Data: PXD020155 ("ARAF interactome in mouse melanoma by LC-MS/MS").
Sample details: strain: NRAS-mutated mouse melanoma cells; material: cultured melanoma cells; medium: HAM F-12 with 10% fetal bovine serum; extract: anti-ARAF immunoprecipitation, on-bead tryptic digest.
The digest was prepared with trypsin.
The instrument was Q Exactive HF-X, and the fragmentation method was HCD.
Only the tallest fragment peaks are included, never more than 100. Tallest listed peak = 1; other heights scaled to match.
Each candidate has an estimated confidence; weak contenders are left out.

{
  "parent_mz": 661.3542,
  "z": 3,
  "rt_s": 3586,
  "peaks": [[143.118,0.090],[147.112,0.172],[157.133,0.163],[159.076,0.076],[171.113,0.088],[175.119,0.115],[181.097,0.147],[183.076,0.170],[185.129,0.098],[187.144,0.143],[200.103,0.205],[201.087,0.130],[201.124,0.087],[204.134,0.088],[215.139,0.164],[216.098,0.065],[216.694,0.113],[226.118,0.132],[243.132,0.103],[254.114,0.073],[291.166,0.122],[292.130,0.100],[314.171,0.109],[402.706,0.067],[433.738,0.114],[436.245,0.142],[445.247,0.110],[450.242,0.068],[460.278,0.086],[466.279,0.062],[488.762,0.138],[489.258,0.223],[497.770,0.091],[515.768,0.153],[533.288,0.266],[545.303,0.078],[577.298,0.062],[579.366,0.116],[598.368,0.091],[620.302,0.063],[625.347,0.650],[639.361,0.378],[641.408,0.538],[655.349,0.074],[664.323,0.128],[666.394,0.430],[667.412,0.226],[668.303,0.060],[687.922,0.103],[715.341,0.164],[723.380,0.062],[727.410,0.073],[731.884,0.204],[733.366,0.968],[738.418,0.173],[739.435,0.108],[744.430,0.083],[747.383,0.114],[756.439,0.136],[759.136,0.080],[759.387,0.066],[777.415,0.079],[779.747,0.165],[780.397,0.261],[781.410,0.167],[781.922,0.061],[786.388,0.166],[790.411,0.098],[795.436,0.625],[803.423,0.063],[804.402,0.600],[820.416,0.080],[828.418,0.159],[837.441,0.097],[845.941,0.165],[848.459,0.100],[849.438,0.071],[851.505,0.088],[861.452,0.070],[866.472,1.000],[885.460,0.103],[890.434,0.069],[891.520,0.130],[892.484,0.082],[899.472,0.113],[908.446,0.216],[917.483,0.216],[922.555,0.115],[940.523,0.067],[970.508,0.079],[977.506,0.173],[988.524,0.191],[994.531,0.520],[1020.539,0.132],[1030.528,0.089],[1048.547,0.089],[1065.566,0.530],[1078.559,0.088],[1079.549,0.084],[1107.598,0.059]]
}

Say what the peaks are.
147.11: y1 +K, 466.28: y3 +RY, 579.37: y4 +L, 666.39: y5 +S, 795.44: y6 +E, 866.47: y7 +A, 433.74: y7^2, 994.53: y8 +Q, 497.77: y8^2, 1065.57: y9 +A, 533.29: y9^2, 625.35: y11^2 +AI, 171.11: b2 +VA, 598.37: b6, 733.37: b7 +C(diox), 804.40: b8 +A, 402.71: b8^2, 917.48: b9 +I, 988.52: b10 +A, 848.46: y7-H2O, 849.44: y7-NH3, 977.51: y8-NH3, 488.76: y8-H2O^2, 489.26: y8-NH3^2, 1048.55: y9-NH3, 786.39: b8-H2O, 899.47: b9-H2O, 450.24: b9-H2O^2, 970.51: b10-H2O, 143.12: a2, 655.35: precursor-H2O^3, 157.13: AI-CO internal, 183.08: AE-H2O internal, 185.13: AI internal, 200.10: AQ internal, 201.09: AE internal, 201.12: SL internal

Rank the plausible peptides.
VATRGLC(diox)AIAQAESLRYK, 0.90

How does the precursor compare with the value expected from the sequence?
m/z calculated: 661.3544. Resulting error: -0.4 ppm.